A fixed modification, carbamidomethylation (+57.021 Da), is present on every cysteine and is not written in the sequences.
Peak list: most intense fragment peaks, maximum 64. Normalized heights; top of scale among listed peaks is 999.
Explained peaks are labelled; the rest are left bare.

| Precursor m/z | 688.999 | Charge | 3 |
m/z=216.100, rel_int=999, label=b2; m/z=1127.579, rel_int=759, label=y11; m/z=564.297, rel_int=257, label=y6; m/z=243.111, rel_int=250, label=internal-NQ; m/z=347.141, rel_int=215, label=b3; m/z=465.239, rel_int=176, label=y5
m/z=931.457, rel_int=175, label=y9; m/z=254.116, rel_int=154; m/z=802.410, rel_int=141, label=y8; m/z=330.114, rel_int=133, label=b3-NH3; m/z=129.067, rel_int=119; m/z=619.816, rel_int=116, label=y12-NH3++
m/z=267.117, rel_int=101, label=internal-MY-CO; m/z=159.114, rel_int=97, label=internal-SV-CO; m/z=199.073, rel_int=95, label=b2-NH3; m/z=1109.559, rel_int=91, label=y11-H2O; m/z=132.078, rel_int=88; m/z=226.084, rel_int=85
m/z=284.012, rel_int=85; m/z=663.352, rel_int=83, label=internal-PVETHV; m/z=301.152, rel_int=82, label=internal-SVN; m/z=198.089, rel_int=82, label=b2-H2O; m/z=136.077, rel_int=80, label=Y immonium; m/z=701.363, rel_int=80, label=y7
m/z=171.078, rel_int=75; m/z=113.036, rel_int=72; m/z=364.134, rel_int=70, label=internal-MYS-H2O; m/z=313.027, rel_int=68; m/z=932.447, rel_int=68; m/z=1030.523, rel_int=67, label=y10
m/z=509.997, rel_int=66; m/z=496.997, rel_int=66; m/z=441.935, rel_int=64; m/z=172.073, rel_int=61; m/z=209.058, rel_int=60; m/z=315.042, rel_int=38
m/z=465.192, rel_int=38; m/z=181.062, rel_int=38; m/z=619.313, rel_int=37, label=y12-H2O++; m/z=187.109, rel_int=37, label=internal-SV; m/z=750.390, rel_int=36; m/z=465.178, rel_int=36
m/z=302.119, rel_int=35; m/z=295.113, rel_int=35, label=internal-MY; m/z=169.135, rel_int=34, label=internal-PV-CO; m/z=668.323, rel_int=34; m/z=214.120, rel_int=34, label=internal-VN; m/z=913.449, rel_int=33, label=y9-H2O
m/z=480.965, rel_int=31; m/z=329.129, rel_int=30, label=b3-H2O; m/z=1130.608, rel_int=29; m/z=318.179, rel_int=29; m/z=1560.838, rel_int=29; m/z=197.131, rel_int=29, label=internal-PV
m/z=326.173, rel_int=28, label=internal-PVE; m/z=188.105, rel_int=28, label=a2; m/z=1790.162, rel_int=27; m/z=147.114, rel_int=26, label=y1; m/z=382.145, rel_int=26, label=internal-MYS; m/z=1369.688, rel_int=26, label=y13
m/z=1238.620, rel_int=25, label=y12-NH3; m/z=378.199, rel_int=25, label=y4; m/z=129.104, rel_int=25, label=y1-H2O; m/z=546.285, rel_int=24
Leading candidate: TNMYSVNQPVETHVSGSSK, probability 99%
PTMs: none
Calculated mass: 2063.9582 Da
Explained intensity: 75%
Cleavages seen: 12 of 18
Taxon: Homo sapiens
Precursor neutral mass: 2063.975 Da
Order not fixed by the main ion series: T1-N2, Y4-V6, N7-Q8, G16-S18

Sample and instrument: Source species: Homo sapiens. Ions fragmented via HCD.